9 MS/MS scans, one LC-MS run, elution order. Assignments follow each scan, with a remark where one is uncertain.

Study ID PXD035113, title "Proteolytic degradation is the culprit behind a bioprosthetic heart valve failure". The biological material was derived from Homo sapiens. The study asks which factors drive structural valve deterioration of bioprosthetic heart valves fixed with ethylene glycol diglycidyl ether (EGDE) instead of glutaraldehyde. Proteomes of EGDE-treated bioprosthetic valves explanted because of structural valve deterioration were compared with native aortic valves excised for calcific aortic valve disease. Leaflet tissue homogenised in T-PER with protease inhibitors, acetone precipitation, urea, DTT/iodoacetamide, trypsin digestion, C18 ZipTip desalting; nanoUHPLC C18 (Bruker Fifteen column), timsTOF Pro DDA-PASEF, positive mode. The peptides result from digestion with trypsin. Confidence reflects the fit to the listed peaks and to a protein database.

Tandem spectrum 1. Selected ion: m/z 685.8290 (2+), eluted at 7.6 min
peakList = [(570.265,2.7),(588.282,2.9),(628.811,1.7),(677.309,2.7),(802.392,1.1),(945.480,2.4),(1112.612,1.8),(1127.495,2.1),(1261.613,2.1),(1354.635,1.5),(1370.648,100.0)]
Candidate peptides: {"NPSRN[Deamidated]NVPC[Carbamidomethyl]SPK": "medium, 80%", "NPSRNN[Deamidated]VPC[Carbamidomethyl]SPK": "very low, 5%"}
These differ only in where the modification sits.
Identified fragments, taking the likeliest candidate: 588.282 = y5; 628.811 = y11^2+; 570.265 = b5; 1127.495 = b10; 677.309 = precursor-NH3^2+; 1370.648 = precursor

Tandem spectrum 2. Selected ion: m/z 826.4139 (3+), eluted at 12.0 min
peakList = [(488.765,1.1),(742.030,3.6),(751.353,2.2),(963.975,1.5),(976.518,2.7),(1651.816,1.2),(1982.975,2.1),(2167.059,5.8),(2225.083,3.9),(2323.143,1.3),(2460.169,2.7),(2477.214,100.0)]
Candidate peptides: {"GPVGPSGPP[Oxidation]GKDGTSGHP[Oxidation]GPIGPP[Oxidation]GPR": "very low, 25%"}
Identified fragments: 976.518 = y10; 488.765 = y10^2+; 1982.975 = y21; 2167.059 = y23; 742.030 = y24^3+; 2323.143 = y25; 751.353 = b17^2+; 2477.214 = precursor

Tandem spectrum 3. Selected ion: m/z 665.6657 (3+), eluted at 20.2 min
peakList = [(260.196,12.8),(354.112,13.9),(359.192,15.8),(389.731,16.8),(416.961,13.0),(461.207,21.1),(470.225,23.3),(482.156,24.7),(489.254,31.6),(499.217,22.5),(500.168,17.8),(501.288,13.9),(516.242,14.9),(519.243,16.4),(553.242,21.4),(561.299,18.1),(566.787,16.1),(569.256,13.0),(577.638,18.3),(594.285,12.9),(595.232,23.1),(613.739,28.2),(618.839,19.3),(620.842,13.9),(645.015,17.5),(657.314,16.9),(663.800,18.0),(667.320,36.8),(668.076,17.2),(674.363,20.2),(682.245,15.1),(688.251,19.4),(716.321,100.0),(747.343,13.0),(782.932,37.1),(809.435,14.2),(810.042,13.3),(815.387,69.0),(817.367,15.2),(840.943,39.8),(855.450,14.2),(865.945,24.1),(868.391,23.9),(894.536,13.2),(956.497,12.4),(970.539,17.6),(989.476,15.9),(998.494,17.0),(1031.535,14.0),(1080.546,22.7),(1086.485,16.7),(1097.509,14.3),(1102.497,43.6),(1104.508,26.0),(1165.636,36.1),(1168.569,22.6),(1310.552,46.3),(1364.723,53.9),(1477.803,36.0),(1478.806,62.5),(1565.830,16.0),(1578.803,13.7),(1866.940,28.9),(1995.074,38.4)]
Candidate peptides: {"EN[Deamidated]ADSLQASLRPHADELK": "low, 45%"}
Identified fragments: 260.196 = y2; 1165.636 = y10; 618.839 = y11^2+; 1364.723 = y12; 1477.803 = y13; 782.932 = y14^2+; 868.391 = b16^2+; 674.363 = y12-NH3^2+; 500.168 = b5-H2O; 1168.569 = b11-H2O; 1478.806 = y13 M+1

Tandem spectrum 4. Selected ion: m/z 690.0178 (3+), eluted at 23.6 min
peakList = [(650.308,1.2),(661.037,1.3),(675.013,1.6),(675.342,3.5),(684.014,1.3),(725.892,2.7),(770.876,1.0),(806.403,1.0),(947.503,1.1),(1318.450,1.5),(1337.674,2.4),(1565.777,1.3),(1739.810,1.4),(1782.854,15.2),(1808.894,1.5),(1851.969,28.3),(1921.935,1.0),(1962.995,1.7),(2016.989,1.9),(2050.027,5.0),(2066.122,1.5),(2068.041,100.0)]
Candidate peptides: {"[Carbamidomethyl]-SETKDLLFRDDTVC[Carbamidomethyl]LAK": "very low, 20%", "SETK[Carbamidomethyl]DLLFRDDTVC[Carbamidomethyl]LAK": "very low, 10%", "SE[Carbamidomethyl]TKDLLFRDDTVC[Carbamidomethyl]LAK": "very low, 5%"}
These differ only in where the modification sits.
Identified fragments, taking the likeliest candidate: 806.403 = y7; 1337.674 = y11; 725.892 = y12^2+; 1565.777 = y13; 1921.935 = b16; 684.014 = precursor-H2O^3+

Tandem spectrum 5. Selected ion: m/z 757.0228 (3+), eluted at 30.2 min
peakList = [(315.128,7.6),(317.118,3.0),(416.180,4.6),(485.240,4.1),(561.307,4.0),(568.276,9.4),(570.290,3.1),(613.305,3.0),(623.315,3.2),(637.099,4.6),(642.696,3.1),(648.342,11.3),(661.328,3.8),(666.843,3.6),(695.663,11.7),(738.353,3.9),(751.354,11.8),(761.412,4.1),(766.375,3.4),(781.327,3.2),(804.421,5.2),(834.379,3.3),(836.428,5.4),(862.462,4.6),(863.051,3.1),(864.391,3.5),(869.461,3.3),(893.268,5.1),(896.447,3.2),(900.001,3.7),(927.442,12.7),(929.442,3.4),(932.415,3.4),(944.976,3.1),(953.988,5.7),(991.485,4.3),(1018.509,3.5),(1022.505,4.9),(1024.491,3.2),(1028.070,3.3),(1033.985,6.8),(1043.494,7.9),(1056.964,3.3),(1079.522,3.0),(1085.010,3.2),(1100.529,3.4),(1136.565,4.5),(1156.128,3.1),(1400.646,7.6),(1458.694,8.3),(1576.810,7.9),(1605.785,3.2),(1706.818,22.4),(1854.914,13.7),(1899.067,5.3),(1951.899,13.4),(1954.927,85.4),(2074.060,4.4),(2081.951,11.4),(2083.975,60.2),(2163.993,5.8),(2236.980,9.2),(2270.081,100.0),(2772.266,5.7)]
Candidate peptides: {"NAETFTFHADIC[Carbamidomethyl]TLSEKER": "high, 99%"}
Identified fragments: 561.307 = y4; 648.342 = y5; 761.412 = y6; 862.462 = y7; 1022.505 = y8; 661.328 = y11^2+; 1458.694 = y12; 1605.785 = y13; 1706.818 = y14; 927.442 = y15^2+; 1954.927 = y16; 2083.975 = y17; 315.128 = b3; 416.180 = b4; 1033.985 = y17-NH3^2+; 751.354 = precursor-NH3^3+

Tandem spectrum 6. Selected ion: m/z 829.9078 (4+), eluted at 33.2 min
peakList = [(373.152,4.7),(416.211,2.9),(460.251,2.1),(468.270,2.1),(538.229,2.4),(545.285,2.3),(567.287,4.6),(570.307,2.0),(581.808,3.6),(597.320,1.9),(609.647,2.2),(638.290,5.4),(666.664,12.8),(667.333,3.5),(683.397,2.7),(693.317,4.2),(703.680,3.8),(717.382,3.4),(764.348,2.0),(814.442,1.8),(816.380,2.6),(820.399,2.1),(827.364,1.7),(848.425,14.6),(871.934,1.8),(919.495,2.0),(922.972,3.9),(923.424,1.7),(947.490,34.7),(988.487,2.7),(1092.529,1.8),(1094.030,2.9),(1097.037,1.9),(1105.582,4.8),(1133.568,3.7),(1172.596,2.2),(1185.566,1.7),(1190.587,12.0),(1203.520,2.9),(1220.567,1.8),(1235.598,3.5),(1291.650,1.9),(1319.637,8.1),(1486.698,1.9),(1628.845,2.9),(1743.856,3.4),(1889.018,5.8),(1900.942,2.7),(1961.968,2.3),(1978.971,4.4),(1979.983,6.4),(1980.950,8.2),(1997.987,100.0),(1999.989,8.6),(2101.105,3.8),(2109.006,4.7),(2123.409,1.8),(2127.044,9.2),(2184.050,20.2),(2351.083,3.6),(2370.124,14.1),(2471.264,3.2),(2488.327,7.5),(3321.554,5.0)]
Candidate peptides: {"VDHQTGPIVWGEPGTN[Deamidated]GQHAFYQLIHQGTK": "medium, 70%", "VDHQTGPIVWGEPGTNGQ[Deamidated]HAFYQLIHQGTK": "very low, 10%", "VDHQTGPIVWGEPGTNGQHAFYQ[Deamidated]LIHQGTK": "very low, 5%"}
These differ only in where the modification sits.
Identified fragments, taking the likeliest candidate: 570.307 = y5; 871.934 = y15^2+; 1900.942 = y17; 1997.987 = y18; 666.664 = y18^3+; 2127.044 = y19; 2184.050 = y20; 1092.529 = y20^2+; 2370.124 = y21; 1185.566 = y21^2+; 1291.650 = y23^2+; 638.290 = b6; 848.425 = b8; 947.490 = b9; 1133.568 = b10; 567.287 = b10^2+; 1190.587 = b11; 1319.637 = b12; 416.211 = y4-NH3; 1979.983 = y18-H2O; 1980.950 = y18-NH3; 2109.006 = y19-H2O; 1172.596 = b11-H2O; 919.495 = a9; 1105.582 = a10; 373.152 = int WGE

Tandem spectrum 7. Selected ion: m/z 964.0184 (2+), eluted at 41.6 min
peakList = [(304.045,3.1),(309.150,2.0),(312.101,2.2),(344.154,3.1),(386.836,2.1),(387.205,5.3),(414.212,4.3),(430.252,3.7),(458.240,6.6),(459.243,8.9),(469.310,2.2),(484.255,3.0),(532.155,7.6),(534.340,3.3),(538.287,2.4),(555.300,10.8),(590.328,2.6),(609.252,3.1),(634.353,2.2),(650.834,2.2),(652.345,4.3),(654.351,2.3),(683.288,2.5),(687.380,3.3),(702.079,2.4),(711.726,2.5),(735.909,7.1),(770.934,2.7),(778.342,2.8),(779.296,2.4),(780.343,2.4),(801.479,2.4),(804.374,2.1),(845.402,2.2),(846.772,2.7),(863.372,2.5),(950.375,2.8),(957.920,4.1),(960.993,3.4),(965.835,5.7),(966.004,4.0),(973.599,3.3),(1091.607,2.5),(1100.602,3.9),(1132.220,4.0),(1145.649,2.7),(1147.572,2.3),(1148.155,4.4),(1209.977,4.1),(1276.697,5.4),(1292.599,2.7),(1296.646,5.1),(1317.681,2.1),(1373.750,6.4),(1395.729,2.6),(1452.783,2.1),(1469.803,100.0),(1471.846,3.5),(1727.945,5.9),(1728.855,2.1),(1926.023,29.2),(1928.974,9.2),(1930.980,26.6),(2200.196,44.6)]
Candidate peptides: {"VTWAPPPSIDLTN[Deamidated]FLVR": "low, 55%"}
Identified fragments: 534.340 = y4; 1091.607 = y9; 1469.803 = y13; 770.934 = y14^2+; 387.205 = b3; 458.240 = b4; 555.300 = b5; 652.345 = b6; 1452.783 = y13-NH3

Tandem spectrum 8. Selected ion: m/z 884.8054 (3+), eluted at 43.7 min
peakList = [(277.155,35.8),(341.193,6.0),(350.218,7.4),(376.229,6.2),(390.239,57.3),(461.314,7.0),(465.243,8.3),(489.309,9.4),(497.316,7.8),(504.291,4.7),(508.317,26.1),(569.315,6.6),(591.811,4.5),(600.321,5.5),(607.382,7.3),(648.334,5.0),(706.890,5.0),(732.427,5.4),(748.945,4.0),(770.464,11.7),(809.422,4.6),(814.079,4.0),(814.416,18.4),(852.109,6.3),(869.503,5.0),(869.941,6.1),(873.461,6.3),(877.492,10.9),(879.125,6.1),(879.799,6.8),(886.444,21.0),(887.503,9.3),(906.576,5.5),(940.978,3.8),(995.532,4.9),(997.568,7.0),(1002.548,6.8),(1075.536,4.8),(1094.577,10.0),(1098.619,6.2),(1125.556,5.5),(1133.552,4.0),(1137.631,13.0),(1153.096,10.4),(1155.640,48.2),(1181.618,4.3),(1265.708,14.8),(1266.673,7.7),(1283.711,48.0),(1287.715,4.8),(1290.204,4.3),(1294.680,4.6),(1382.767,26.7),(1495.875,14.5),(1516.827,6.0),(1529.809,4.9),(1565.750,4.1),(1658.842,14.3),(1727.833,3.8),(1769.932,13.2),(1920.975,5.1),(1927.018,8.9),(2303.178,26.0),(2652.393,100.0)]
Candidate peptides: {"VIHDNFGIVEGLMTTVH[Carbamidomethyl]AITATQK": "very low, 35%"}
Identified fragments: 732.427 = y7; 1927.018 = y18; 1094.577 = y20^2+; 2303.178 = y21; 814.079 = y22^3+; 350.218 = b3; 465.243 = b4; 995.532 = b9; 1181.618 = b11; 1294.680 = b12; 814.416 = b15^2+; 1920.975 = b17; 504.291 = y9-H2O^2+; 879.125 = precursor-NH3^3+; 2652.393 = precursor

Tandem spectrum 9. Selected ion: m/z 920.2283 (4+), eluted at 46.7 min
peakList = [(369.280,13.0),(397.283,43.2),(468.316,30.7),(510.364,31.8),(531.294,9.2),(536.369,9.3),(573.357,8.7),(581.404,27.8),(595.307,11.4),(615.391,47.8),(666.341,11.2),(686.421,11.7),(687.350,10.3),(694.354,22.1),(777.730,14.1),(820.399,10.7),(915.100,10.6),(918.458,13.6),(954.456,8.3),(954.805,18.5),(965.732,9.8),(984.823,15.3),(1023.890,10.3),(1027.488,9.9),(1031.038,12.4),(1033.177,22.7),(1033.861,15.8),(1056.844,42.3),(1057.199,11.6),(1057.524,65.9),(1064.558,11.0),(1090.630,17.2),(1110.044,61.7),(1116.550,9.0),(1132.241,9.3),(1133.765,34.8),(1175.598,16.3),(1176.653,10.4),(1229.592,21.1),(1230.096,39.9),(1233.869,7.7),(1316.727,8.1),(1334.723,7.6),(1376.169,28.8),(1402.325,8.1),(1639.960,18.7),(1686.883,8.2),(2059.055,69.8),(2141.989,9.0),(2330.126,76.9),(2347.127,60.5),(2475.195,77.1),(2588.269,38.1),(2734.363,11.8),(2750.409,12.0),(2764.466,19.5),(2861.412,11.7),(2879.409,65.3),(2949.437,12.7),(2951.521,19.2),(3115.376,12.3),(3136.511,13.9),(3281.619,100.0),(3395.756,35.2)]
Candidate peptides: {"ALVLIAFAQYLQQC[Carbamidomethyl]PFEDHVK[Carbamidomethyl]LVNEVTEFAK": "very low, 20%", "ALVLIAFAQYLQQC[Carbamidomethyl]PFEDHVKLVNE[Carbamidomethyl]VTEFAK": "very low, 10%"}
These differ only in where the modification sits.
Identified fragments, taking the likeliest candidate: 595.307 = y5; 1334.723 = y11; 2059.055 = y17; 1110.044 = y18^2+; 2347.127 = y19; 2475.195 = y20; 2588.269 = y21; 1376.169 = y22^2+; 2879.409 = y23; 1033.177 = y25^3+; 1056.844 = y26^3+; 3281.619 = y27; 1132.241 = y28^3+; 397.283 = b4; 510.364 = b5; 581.404 = b6; 1090.630 = b10; 1316.727 = y11-H2O; 2330.126 = y19-NH3; 1229.592 = y20-NH3^2+; 2734.363 = y22-NH3; 2861.412 = y23-H2O; 1230.096 = y20-NH3^2+ M+1